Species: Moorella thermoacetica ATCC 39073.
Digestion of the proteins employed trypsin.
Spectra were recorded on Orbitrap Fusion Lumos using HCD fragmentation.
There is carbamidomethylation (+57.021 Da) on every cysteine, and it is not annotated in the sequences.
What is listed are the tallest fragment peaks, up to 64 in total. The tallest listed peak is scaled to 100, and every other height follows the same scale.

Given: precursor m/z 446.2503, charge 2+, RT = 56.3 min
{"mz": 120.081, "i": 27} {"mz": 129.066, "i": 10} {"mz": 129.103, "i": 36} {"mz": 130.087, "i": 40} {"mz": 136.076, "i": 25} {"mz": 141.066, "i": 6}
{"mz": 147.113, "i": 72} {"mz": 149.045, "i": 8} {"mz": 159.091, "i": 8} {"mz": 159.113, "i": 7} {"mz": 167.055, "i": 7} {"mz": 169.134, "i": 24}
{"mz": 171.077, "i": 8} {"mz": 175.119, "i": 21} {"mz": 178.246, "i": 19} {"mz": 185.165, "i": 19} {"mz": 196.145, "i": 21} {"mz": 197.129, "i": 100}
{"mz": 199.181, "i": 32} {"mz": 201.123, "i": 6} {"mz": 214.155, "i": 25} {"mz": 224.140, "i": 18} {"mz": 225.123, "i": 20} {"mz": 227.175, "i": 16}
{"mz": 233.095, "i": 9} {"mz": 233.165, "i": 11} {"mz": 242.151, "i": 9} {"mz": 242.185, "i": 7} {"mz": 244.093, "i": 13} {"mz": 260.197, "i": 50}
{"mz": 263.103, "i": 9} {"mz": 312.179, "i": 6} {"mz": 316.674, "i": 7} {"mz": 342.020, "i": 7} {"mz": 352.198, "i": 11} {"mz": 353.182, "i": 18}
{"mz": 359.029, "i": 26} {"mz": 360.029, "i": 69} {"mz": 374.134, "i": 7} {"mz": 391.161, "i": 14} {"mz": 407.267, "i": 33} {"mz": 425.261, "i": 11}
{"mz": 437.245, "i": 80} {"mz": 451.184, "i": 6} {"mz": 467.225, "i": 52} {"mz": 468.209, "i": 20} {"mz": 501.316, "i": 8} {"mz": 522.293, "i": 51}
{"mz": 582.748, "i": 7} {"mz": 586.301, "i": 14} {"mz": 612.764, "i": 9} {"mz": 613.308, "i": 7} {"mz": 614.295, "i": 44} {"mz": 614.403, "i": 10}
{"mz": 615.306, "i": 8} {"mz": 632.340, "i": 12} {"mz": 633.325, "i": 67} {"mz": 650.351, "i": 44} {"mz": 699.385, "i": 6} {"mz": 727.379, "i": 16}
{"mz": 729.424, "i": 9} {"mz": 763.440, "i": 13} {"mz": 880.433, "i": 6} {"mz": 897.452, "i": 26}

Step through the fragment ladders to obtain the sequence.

The neutral mass of the precursor (m/z 446.2503, 2+) is 890.486 Da.

Stepping through the y ions from the C-terminus, beginning from water plus a proton (19.018):
y1 147.113: +128.095 = K
y2 260.197: +113.084 = L/I
y3 407.267: +147.070 = F
y4 522.293: +115.026 = D
y5 650.351: +128.058 = Q
y6 763.440: +113.089 = L/I
From the final y ion to the whole peptide (MH+): 128.05 = Q

The peptide QLQDFLK is the match, with a theoretical mass of 890.486 Da. Note that the steps do not separate L from I.

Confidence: 0.99
Peak assignments:
ion	m/z
Imm-F	120.081
y1-H2O	129.103
y1-NH3	130.087
y1	147.113
a2	214.155
b2-H2O	224.140
b2-NH3	225.123
b2	242.151
y2-H2O	242.185
int. QD	244.093
y2	260.197
int. DF	263.103
y5-H2O++	316.674
b3-H2O	352.198
b3-NH3	353.182
int. QDF	391.161
y3	407.267
precursor-H2O++	437.245
b4-H2O	467.225
b4-NH3	468.209
y4	522.293
b5-H2O	614.295
y5-H2O	632.340
y5-NH3	633.325
y5	650.351
b6-H2O	727.379
y6	763.440